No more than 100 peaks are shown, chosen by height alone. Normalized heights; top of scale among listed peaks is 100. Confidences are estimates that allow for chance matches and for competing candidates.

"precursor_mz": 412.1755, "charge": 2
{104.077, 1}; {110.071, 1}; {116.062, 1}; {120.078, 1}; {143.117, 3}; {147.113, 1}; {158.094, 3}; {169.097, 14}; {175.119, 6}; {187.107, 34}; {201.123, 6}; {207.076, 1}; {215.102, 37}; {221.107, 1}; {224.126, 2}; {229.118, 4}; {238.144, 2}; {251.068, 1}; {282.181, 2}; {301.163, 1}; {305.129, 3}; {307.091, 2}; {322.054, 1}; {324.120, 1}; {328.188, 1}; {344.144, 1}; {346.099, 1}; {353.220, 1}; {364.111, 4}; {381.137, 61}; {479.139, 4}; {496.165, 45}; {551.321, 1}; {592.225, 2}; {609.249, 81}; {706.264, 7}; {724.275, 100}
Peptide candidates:
* VDLDGC[Methylthio]R | medium
Observed mass: 822.336 Da
Peak assignments:
y1-17: 158.094
y1: 175.119
a2: 187.107
DL-28 internal: 201.123
b2: 215.102
DL internal: 229.118
y5(2+): 305.129
y2-17: 307.091
DGC[Methylthio] internal: 322.054
b3: 328.188
DLD internal: 344.144
y3-17: 364.111
y3: 381.137
y4-17: 479.139
y4: 496.165
y5-17: 592.225
y5: 609.249
y6-18: 706.264
y6: 724.275

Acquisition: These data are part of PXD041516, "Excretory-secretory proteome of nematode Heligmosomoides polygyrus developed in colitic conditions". The sample is from Heligmosomoides polygyrus bakeri. The sample: material: excretory-secretory products; time: L4 stage (6 days post infection). Enzyme: trypsin. Source instrument: LTQ Orbitrap Elite.